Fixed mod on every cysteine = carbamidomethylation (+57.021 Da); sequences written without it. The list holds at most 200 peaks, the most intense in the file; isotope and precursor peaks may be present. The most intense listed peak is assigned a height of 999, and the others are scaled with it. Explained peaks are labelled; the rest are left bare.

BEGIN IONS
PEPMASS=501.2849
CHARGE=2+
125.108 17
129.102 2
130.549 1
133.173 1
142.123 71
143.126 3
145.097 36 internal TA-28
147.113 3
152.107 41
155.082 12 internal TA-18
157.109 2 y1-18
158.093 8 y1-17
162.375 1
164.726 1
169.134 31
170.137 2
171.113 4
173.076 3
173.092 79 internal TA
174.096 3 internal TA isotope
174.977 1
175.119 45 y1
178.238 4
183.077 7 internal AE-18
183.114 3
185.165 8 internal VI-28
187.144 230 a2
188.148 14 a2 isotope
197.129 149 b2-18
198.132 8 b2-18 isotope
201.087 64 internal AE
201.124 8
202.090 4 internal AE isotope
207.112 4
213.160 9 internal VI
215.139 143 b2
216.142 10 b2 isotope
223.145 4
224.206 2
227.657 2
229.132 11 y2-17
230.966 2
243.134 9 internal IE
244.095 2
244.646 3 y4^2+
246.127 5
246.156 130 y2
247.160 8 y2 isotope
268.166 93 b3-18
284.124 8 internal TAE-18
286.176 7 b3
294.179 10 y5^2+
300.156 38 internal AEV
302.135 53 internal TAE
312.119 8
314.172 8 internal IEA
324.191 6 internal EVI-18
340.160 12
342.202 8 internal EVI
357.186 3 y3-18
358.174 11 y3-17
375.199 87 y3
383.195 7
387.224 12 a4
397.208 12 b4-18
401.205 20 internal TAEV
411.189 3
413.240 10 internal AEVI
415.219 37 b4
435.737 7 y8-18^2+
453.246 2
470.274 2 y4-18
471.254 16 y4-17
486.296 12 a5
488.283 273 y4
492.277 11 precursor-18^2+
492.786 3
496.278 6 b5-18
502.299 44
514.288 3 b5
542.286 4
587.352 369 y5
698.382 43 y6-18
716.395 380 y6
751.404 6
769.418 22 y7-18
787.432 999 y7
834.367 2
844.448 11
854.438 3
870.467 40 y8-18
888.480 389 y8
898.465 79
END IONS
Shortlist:
  LTAEVIEAR - high
Molecular formula: C43H76N12O15 | Cleavages seen: 8 of 8 | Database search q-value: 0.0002 | From protein: Large ribosomal subunit protein mL40 (LOC113504897, A0A7E5WSC2)

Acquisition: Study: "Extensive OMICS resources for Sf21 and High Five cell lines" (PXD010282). Species in the dataset: Spodoptera frugiperda and Trichoplusia ni. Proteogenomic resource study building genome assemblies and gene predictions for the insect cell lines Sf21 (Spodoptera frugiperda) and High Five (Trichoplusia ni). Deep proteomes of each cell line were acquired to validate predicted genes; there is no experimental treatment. Recorded for this sample: strain: High Five; material: cells; extract: tryptic peptides, high pH reversed-phase prefractionated; method: MaxQuant Andromeda peak list, HCD FTMS. Proteins were digested with trypsin. Where isotope peaks gave a fragment's charge, it was converted to its singly charged m/z.